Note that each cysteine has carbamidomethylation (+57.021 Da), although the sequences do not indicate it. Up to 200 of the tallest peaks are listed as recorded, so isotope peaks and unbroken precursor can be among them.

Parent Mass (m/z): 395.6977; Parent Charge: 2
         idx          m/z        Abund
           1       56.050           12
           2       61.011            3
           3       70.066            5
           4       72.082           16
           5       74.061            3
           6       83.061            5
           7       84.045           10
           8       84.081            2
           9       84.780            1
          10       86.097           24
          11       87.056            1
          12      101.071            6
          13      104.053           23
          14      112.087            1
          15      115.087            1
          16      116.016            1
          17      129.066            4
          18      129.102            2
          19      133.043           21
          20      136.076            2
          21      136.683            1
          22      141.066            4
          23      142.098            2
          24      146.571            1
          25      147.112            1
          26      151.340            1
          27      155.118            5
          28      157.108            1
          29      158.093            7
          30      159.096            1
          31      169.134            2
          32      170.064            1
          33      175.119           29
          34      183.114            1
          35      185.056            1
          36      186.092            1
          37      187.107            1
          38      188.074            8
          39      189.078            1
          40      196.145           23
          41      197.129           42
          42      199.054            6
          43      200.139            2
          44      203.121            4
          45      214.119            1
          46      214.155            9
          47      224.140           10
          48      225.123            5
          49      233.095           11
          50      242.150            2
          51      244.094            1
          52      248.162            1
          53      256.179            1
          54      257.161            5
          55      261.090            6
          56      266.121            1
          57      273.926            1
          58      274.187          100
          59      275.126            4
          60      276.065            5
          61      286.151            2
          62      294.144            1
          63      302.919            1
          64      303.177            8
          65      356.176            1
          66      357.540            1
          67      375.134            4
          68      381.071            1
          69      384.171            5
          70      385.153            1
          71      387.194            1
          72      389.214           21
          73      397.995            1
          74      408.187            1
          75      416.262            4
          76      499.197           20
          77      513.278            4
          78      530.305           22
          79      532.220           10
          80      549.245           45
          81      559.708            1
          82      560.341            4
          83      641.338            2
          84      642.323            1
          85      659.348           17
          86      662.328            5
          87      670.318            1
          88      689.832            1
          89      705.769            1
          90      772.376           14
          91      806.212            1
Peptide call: MENIGAR
Posterior probability: 0.99
Calculated mass: 789.3803 Da
Share of listed intensity explained: 28%
Bond coverage: 5 of 6
Precursor neutral mass: 789.381 Da
Ions assigned: imm(E-H2O) = 84.045 | imm(L/I) = 86.097 | imm(N) = 87.056 | imm(M) = 104.053 | imm(R-NH3) = 112.087 | y1-H2O+ = 157.108 | y1-NH3+ = 158.093 | y1-NH3+ iso1 = 159.096 | y1+ = 175.119 | a2+ = 233.095 | int IGA = 242.150 | b2+ = 261.090 | y3-NH3+ = 286.151 | y3+ = 303.177 | b3+ = 375.134 | y4+ = 416.262 | y5-NH3+ = 513.278 | y5+ = 530.305 | y6-H2O+ = 641.338 | y6-NH3+ = 642.323 | y6+ = 659.348

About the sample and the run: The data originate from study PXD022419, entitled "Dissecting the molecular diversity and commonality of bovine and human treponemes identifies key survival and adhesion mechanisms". Recorded for this sample: organism: Treponema phagedenis; material: cell pellet. Peptides were generated by digestion with trypsin. The peptides were measured on Q Exactive.